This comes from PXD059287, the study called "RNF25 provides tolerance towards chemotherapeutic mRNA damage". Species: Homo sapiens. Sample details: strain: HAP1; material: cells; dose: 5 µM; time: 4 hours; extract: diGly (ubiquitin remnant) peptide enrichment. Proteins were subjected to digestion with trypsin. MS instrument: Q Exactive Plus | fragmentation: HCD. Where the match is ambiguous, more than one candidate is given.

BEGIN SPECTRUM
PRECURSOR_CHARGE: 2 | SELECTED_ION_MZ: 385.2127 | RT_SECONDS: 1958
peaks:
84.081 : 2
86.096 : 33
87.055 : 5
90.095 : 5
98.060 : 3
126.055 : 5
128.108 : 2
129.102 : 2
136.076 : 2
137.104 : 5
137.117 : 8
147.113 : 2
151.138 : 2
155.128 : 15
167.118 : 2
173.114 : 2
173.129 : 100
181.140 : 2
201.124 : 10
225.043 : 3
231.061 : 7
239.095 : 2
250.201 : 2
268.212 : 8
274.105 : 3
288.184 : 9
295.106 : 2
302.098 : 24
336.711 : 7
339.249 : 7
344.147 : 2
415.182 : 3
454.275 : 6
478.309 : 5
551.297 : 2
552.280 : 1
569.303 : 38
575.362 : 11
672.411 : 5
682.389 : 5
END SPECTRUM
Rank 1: SLDDALK(+8) 99%
Mods: a heavy SILAC label on K7
Elemental formula: C26[13C]6H56N6[15N]2O13
Calculated monoisotopic mass: 768.4109 Da
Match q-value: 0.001
Neutral mass: 768.411 Da
Order taken from the database: none
Assignments: 86.10 is imm L/I, 137.12 is y1-H2O, 155.13 is y1, 173.13 is a2, 201.12 is b2, 231.06 is DD internal, 250.20 is y2-H2O, 268.21 is y2, 302.10 is DDA internal, 339.25 is y3, 344.15 is LDD internal, 415.18 is LDDA internal, 454.28 is y4, 551.30 is y5-H2O, 552.28 is y5-NH3, 569.30 is y5, 682.39 is y6